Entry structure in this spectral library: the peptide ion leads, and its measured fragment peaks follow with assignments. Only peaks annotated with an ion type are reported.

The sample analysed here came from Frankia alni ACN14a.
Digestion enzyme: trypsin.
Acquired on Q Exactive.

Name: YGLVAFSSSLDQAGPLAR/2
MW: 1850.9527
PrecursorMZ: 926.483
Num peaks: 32
136.076 360 Imm-Y
171.113 78 internal GL
175.119 224 y1
185.165 92 internal LV-CO
213.160 47 internal LV
221.092 399 b2
235.107 54 internal FS
246.156 83 y2
270.181 158 internal GLV
306.183 40 a3
334.176 768 b3
341.219 161 internal GLVA
405.253 132 a4
433.246 99 b4
456.294 133 y4
476.288 134 a5
504.283 86 b5
513.316 290 y5
584.353 192 y6
695.387 72 y7-NH3
712.412 502 y7
827.438 309 y8
940.523 206 y9
1027.554 347 y10
1114.587 558 y11
1183.608 70 y12-H2O
1201.619 999 y12
1330.679 58 y13-H2O
1348.688 931 y13
1401.705 61 y14-H2O
1419.725 977 y14
1518.792 133 y15
Confidence: 99%

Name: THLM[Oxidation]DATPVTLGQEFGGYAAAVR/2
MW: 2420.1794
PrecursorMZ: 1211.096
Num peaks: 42
175.119 102 y1
239.114 388 b2
274.187 34 y2
334.187 38 b3-H2O
345.224 49 y3
352.198 292 b3
416.264 43 y4
487.301 41 y5
499.231 67 b4
550.263 52 b5-CH4SO
596.249 28 b5-H2O
614.260 143 b5
621.295 76 b6-CH4SO
667.285 49 b6-H2O
685.299 133 b6
722.348 134 b7-CH4SO
758.348 38 a7
764.408 63 y8
768.332 217 b7-H2O
786.344 215 b7
911.477 93 y9
918.466 35 b9-CH4SO
982.462 52 b9
1040.514 70 y10
1168.568 43 y11
1178.589 30 b11-H2O
1179.103 127 precursor-CH4SO(2+)
1196.601 27 b11
1202.589 67 precursor-NH3(2+)
1225.597 280 y12
1338.678 117 y13
1439.725 231 y14
1538.787 34 y15
1617.830 28 y16-H2O
1618.821 31 y16-NH3
1635.850 999 y16
1736.895 178 y17
1807.948 122 y18
1922.973 68 y19
1923.972 90 y19 isotope
2005.995 88 y20-CH4SO
2119.095 51 y21-CH4SO
Confidence: 99%